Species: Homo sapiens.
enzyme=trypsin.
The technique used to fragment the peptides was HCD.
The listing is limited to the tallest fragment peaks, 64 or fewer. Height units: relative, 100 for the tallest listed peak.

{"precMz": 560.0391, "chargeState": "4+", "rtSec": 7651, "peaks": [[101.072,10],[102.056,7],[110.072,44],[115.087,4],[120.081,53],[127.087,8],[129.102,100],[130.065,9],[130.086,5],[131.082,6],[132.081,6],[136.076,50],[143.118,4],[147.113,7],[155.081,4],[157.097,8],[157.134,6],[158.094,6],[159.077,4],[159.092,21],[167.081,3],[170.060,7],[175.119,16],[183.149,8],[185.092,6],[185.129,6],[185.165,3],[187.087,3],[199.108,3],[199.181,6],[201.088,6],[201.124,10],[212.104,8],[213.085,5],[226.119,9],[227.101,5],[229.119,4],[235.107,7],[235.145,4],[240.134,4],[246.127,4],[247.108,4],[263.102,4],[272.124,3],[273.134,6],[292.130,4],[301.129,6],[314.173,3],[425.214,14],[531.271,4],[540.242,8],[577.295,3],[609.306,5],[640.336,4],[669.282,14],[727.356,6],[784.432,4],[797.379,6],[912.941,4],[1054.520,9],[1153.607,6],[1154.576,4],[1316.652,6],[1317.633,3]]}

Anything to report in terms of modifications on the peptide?
No modifications to list.

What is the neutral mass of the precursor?
With 1.00728 as the proton mass, (m/z − 1.00728) × 4 = 2236.127 Da.

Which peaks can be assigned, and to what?
immonium E 102.06
immonium H 110.07
immonium Y 136.08
y1-17 158.09
immonium W 159.09
y1 175.12
internal AEA 272.12
y3 425.21
y4 540.24
y10(2+) 577.30
y5 669.28
y12(2+) 727.36
b7 784.43
y6 797.38
y9 1054.52
y11 1316.65

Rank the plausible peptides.
1) KVWAEAVHYVSGLKEDYSR	secure

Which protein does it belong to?
Inhibitor of nuclear factor kappa-B kinase subunit alpha (CHUK, O15111), residues 425 to 443.

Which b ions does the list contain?
b7.